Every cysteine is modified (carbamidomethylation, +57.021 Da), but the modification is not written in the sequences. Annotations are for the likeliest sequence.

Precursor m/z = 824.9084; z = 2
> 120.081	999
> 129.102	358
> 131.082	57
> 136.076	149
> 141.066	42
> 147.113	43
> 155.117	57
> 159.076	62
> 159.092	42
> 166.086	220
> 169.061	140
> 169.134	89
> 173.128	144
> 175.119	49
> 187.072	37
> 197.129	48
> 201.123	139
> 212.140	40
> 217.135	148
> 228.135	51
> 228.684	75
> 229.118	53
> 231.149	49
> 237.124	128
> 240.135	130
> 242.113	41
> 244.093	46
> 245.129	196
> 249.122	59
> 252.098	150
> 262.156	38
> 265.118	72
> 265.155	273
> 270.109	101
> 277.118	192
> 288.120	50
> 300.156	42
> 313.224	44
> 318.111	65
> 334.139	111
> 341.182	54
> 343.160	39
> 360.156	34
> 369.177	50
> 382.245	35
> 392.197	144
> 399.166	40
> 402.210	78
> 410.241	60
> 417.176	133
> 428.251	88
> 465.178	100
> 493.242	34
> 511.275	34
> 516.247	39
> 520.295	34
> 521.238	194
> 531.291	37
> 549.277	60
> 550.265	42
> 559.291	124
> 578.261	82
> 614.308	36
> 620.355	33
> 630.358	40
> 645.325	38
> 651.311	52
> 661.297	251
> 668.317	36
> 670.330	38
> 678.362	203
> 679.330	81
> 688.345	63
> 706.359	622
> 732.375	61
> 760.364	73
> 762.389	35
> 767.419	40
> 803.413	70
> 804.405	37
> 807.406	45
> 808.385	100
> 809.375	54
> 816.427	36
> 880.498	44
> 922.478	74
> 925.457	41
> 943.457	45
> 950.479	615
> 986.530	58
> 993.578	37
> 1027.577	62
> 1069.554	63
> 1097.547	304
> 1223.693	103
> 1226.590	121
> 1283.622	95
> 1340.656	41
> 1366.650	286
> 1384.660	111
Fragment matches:
166.086,y1
265.155,y2
943.457,y8
313.224,b3
428.251,b4
559.291,b5
706.359,b6
803.413,b7
402.210,b7 2+
950.479,b8
1097.547,b9
549.277,b9 2+
1226.590,b10
1283.622,b11
1384.660,b12
410.241,b4-H2O
688.345,b6-H2O
1366.650,b12-H2O
678.362,a6
1069.554,a9
131.082,int(GT-CO)
141.066,int(GT-H2O)
159.076,int(GT)
173.128,int(TV-CO)
187.072,int(AD)
201.123,int(TV)
217.135,int(FP-CO)
245.129,int(FP)
249.122,int(FE-CO)
270.109,int(EGT-H2O)
277.118,int(FE)
288.120,int(EGT)
300.156,int(IAD)
318.111,int(ADM)
334.139,int(FEG)
392.197,int(FPF)
465.178,int(ADMF)
521.238,int(PFFE)
578.261,int(PFFEG)
120.081,imm(F)
Top candidate: KIADMFPFFEGTVF
Confidence: 99%
Mods: none; Formula: C81H113N15O20S; Intensity explained: 62%

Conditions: The peptides result from digestion with trypsin. Instrument = Q Exactive HF; fragmentation = HCD.